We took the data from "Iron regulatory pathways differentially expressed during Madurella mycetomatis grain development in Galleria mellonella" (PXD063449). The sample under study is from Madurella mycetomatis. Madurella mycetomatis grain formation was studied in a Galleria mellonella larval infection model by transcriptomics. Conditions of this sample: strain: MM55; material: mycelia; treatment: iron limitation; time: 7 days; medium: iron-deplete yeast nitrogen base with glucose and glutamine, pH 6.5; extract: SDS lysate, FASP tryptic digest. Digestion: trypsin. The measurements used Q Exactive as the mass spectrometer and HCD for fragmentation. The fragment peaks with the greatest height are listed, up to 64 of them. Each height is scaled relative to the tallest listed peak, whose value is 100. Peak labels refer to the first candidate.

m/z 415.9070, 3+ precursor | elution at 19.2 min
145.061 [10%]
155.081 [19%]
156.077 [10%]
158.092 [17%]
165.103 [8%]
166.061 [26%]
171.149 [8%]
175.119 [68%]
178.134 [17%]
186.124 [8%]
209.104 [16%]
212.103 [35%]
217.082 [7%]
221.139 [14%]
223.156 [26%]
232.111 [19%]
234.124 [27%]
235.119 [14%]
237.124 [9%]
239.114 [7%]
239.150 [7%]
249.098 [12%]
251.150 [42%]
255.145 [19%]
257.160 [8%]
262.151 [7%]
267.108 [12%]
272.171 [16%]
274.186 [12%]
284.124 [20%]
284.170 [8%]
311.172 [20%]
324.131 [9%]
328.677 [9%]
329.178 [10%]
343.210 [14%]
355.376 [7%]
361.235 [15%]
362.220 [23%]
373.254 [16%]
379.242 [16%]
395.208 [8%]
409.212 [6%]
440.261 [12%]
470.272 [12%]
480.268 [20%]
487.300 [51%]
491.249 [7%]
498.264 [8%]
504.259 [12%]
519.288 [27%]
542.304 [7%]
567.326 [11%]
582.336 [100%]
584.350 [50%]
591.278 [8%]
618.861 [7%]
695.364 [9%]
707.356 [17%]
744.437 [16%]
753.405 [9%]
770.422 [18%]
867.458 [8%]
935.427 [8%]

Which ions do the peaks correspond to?
y1+: 175.119
y2+: 274.186
y3+: 373.254
y4+: 487.300
y5+: 584.350
y7+: 770.422
y8+: 867.458
b3+: 379.242
y1-NH3+: 158.092
y2-NH3+: 257.160
y4-NH3+: 470.272
y5-NH3+: 567.326
y5-NH3++: 284.170
b3-H2O+: 361.235
b3-NH3+: 362.220
int(PGE): 284.124
int(PNV): 311.172

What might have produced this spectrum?
KLHPGEPNVVR (very strong)

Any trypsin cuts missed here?
1, C-terminal to K1.

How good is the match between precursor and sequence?
The error is +0.2 ppm, given a calculated m/z of 415.9069.

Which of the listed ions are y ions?
y1, y2, y3, y4, y5, y7 and y8.